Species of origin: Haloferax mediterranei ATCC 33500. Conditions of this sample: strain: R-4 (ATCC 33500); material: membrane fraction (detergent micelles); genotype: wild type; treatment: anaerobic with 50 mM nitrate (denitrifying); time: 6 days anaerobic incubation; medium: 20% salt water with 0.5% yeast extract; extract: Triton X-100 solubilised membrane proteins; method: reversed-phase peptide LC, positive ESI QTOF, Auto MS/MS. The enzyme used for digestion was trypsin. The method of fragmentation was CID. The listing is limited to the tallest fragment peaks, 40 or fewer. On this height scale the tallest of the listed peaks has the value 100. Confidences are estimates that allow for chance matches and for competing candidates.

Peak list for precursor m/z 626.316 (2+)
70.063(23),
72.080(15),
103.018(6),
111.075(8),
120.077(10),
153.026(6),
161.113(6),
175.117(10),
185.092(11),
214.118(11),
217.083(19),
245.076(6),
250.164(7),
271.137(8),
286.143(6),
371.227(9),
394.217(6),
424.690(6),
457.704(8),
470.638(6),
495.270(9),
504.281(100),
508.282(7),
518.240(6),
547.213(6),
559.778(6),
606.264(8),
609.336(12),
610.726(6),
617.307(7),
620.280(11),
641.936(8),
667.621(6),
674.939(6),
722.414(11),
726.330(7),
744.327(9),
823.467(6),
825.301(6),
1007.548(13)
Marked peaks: immonium P = 70.063, immonium V = 72.080, y1 = 175.117, int PS = 185.092, a2 = 217.083, b2 = 245.076, y9-H2O 2+ = 495.270, y9 2+ = 504.281, y4 = 508.282, y5 = 609.336, parent-H2O 2+ = 617.307, y6 = 722.414, b7-H2O = 726.330, b7 = 744.327, y7 = 823.467, y9 = 1007.548
Suggested sequence: DEPSTLTFSVR (99%)
Modified residues: none | Intensity explained: 61% | Bond coverage: 6 of 10 | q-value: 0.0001 | Neutral mass: 1250.617 Da